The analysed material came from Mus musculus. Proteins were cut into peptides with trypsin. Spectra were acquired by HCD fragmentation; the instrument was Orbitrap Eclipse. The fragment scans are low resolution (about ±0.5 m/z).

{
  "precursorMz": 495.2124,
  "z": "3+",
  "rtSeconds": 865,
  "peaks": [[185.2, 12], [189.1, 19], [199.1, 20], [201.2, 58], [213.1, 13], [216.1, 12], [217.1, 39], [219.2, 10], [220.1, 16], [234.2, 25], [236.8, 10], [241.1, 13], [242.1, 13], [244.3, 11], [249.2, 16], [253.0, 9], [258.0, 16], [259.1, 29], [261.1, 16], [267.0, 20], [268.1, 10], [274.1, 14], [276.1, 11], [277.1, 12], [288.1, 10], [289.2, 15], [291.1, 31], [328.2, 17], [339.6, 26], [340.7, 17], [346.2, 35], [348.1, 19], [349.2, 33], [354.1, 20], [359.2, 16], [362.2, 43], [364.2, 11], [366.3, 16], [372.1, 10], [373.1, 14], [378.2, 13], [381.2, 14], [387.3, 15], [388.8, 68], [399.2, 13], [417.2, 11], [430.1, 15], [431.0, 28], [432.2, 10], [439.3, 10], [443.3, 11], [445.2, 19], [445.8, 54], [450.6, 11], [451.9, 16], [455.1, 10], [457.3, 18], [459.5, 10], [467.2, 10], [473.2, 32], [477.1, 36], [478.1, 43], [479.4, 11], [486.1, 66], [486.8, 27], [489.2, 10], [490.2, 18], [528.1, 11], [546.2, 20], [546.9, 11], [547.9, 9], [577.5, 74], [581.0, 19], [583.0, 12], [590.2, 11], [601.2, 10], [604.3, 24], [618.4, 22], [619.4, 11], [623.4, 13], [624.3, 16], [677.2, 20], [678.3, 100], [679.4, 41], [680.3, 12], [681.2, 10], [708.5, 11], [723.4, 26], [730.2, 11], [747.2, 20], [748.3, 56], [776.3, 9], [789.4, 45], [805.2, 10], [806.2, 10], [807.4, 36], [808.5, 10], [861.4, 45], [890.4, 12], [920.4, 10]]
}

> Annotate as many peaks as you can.
y2 +SK 234.2
y3 +G 291.1
y4 +A 362.2
y5 +Q 490.2
y6 +S 577.5
y7 +T 678.3
y8 +E 807.4
b2 +AE 201.2
b3 +S 288.1
b4 +E 417.2
b5 +E 546.2
b6 +M 677.2
b7 +E 806.2
y7 iso1 679.4
y8 iso1 808.5

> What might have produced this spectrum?
- AESEEMETSQAGSK, probability 99%